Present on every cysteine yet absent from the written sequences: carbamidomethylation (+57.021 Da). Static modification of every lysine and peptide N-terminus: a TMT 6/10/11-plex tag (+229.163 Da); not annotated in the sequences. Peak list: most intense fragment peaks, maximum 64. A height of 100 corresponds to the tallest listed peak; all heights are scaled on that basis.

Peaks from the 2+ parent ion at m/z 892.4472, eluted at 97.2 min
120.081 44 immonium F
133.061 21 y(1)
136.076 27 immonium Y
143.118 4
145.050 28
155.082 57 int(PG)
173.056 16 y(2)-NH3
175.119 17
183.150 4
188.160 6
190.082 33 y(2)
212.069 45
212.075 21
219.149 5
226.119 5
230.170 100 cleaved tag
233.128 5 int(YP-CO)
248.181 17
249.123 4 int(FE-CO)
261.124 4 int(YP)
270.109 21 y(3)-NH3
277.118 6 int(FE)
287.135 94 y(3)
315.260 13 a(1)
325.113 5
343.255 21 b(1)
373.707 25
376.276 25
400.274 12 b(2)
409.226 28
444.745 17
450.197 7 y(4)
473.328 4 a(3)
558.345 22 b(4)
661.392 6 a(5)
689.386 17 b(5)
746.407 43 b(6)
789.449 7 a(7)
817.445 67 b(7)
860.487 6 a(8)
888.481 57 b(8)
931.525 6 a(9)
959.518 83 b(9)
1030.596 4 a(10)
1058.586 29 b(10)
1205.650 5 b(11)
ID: IGTGMGAAAVFEYPGN (0.99)
Mods: only the fixed ones
Share of listed intensity explained: 77%
Cleavage: one end was not made by the enzyme
Stretches of unproven order: T3-G4

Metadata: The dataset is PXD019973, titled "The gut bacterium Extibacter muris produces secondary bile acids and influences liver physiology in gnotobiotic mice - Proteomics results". Sampled organism(s): Mus musculus. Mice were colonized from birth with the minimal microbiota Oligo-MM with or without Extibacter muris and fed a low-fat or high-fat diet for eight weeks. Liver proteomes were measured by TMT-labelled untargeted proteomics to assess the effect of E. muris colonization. The sample: material: liver. Protein digestion was performed with trypsin. Which instrument? Q Exactive HF.